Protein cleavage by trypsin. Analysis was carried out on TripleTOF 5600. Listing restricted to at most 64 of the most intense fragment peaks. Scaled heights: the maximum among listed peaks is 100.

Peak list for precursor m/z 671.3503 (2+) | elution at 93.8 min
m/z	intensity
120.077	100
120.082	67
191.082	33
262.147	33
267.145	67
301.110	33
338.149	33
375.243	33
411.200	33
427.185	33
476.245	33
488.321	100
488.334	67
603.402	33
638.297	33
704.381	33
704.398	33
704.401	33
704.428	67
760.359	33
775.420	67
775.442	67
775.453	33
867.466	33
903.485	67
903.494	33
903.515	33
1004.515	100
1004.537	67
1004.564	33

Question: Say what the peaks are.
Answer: y2 = 262.147; y4 = 488.321; y6 = 704.398; y7 = 775.442; y8 = 903.485; y9 = 1004.537; b1 = 191.082; b2 = 338.149; b5 = 638.297; a3 = 411.200; immonium F = 120.082

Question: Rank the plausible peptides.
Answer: (carb)-FFTQATDIISR, probability 85%

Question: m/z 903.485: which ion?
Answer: Ion y8 is the peak at m/z 903.485: the last 8 residues (QATDIISR), charge 1+.

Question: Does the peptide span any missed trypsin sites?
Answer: Zero.

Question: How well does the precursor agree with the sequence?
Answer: That is an error of +10.1 ppm, since the calculated m/z is 671.3435.